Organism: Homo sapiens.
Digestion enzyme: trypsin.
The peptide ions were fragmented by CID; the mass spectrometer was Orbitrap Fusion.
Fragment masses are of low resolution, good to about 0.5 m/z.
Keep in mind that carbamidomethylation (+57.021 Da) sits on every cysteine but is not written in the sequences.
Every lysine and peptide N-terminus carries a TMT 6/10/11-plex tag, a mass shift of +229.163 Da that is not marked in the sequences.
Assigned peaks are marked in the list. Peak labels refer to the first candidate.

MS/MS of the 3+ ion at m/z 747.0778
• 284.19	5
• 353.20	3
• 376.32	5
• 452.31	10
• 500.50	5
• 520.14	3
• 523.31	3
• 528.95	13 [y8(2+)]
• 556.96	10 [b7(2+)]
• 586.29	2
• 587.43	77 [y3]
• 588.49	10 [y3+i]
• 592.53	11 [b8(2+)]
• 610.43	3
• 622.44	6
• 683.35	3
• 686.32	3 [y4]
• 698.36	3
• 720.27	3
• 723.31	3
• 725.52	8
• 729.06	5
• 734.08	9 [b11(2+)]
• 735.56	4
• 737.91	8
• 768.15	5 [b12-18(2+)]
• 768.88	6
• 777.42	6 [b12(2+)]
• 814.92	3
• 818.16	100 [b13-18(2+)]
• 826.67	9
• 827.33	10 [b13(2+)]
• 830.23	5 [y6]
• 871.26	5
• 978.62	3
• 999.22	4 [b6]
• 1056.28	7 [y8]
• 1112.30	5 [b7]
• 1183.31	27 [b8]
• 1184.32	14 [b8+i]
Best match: FM[+15.9949]QTFVLAPEGSVPNK [probable, 90%]
PTMs: oxidation on M2 | Molecular formula: C97[13C]8H165N21[15N]2O28S | Precursor error: -0.4 ppm | Explained intensity: 75% | Protein match: Ras GTPase-activating protein-binding protein 2 (G3BP2, Q9UN86) | Organism: Homo sapiens | Neutral mass: 2238.212 Da | Order taken from the database: F1-V6, P9-E10, P14-K16